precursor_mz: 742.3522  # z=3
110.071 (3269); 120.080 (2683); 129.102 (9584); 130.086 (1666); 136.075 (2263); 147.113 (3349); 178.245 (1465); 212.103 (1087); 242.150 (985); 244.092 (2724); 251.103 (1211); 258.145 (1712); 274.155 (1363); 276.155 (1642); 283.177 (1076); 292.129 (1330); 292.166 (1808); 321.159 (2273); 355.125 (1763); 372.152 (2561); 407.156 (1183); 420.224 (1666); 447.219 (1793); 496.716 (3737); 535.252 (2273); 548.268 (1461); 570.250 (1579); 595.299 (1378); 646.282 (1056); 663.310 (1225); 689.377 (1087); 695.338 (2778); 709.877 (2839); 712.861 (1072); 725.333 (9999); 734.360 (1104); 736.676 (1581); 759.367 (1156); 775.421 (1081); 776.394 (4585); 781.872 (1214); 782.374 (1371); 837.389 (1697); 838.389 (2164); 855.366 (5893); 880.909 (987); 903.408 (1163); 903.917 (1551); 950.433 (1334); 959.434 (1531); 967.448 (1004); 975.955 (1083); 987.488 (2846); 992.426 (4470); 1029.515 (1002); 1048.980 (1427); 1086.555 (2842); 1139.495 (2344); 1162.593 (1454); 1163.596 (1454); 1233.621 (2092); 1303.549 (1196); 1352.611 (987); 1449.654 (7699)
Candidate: KYQDQLPGGVFHC(cam)FTGNEK
How sure: 0.99
Other candidates: n/a
PTMs: carbamidomethylation on C13; Formula: C99H145N27O30S; Matched intensity: 81%; Backbone bonds with an ion: 16 of 18; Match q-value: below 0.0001; Observed mass: 2224.035 Da; Residues the ladder does not order: G16-N17
Labelled peaks: immonium H = 110.071, immonium F = 120.080, y1-H2O = 129.102, y1-NH3 = 130.086, immonium Y = 136.075, y1 = 147.113, internal-PGG = 212.103, internal-QL = 242.150, internal-QD = 244.092, y2-H2O = 258.145, b2-H2O = 274.155, y2 = 276.155, internal-YQ = 292.129, b2 = 292.166, internal-QDQ = 372.152, internal-YQD = 407.156, b3 = 420.224, y4 = 447.219, y8²⁺ = 496.716, b4 = 535.252, y5 = 548.268, y9²⁺ = 570.250, internal-PGGVFH = 595.299, b5-NH3 = 646.282, b5 = 663.310, y6 = 695.338, y13²⁺ = 725.333, precursor-NH3³⁺ = 736.676, b6-NH3 = 759.367, b6 = 776.394, y14²⁺ = 781.872, y14²⁺ isotope = 782.374, y15-NH3²⁺ = 837.389, y7 = 855.366, b15-H2O²⁺ = 880.909, y16²⁺ = 903.408, y16²⁺ isotope = 903.917, y17²⁺ = 967.448, b9 = 987.488, y8 = 992.426, y18²⁺ = 1048.980, b10 = 1086.555, y9 = 1139.495, b11 = 1233.621, y12 = 1352.611, y13 = 1449.654

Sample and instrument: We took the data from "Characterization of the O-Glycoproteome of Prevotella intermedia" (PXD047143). Species: Prevotella intermedia ATCC 25611 = DSM 20706. Sample details: strain: ATCC 25611. Proteolysis was carried out with trypsin. The instrument was Orbitrap Fusion Lumos.